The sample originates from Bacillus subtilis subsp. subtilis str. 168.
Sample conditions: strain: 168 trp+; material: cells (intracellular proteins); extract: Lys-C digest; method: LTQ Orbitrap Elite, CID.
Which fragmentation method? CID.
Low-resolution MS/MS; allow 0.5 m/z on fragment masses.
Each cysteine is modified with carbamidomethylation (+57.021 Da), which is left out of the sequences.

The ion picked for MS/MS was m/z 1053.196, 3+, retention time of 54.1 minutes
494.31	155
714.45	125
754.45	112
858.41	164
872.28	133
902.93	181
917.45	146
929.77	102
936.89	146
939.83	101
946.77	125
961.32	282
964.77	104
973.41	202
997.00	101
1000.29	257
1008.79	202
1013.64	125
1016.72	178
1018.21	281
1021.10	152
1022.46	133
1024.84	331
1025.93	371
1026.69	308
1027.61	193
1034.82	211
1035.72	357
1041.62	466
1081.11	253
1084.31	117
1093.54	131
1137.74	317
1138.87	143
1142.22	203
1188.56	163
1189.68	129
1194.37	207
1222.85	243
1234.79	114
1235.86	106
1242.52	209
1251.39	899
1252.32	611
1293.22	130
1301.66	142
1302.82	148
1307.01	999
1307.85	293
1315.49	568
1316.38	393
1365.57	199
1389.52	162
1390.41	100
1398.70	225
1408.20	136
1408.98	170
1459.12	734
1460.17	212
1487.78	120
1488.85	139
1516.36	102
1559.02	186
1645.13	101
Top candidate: QLTSVQGGLLIQDLDM[Oxidation]HGFDDAEISIPTK
Probability correct: 99%
PTMs: oxidation on M16 | Chemical formula: C137H221N35O48S | Monoisotopic mass: 3156.5649 Da | Intensity explained: 39% | Bond coverage: 14 of 28 | Source protein: Bifunctional purine biosynthesis protein PurH (purH, P12048) | Location: 364-392 | Organism: Bacillus subtilis | Neutral mass: 3156.566 Da | Order taken from the database: Q1-L2, S4-V5, Q12-D13, L14-F19, A22-I24, S25-K29
Fragment ions: b7+ at 714.45, b8-NH3+ at 754.45, y8+ at 858.41, y16++ at 902.93, y9+ at 973.41, y18++ at 1024.84, b19++ at 1035.72, y19++ at 1081.11, y20++ at 1137.74, y21++ at 1194.37, y22++ at 1222.85, y23++ at 1251.39, b24++ at 1307.01, y24++ at 1315.49, y26++ at 1408.20, y27++ at 1459.12